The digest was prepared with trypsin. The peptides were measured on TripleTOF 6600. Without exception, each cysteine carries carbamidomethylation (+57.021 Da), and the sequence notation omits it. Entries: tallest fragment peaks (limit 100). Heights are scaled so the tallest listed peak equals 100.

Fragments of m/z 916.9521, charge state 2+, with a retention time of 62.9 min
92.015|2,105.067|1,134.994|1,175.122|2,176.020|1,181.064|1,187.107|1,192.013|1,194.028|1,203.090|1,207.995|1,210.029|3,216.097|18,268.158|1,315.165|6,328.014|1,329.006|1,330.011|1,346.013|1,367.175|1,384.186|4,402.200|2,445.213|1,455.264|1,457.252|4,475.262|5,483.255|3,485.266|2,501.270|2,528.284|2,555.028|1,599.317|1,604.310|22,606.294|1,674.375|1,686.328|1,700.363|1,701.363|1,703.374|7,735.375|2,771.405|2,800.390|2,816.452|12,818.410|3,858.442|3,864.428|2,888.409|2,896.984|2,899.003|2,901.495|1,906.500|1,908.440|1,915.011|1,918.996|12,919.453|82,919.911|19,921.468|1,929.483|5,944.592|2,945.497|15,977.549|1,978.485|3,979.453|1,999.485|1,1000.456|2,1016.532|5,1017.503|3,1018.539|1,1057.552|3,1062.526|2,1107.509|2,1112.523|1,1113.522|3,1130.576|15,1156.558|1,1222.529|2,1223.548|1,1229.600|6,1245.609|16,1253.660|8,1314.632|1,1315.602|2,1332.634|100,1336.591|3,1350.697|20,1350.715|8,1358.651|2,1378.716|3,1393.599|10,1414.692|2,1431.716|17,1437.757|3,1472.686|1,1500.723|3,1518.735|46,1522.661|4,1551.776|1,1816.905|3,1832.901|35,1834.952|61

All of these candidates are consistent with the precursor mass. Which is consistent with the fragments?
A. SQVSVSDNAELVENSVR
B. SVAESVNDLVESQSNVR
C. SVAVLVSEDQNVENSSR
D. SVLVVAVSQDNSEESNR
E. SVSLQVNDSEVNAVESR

A, sequence SQVSVSDNAELVENSVR.

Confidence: 0.99
Peak assignments: y1 175.122 | internal VS 187.107 | b2 216.097 | b3 315.165 | b4-H2O 384.186 | b4 402.200 | y4-H2O 457.252 | y4 475.262 | b5-H2O 483.255 | b5 501.270 | y5 604.310 | y6 703.374 | y15-H2O++ 800.390 | y7 816.452 | y16-H2O++ 864.428 | b9 888.409 | p-NH3++ 908.440 | y8 945.497 | y9 1016.532 | b11-H2O 1112.523 | b11-NH3 1113.522 | y10 1130.576 | b12 1229.600 | y11 1245.609 | y12-H2O 1314.632 | y12-NH3 1315.602 | y12 1332.634 | b13 1358.651 | y13-NH3 1414.692 | y13 1431.716 | b14 1472.686 | y14-H2O 1500.723 | y14 1518.735 | p 1832.901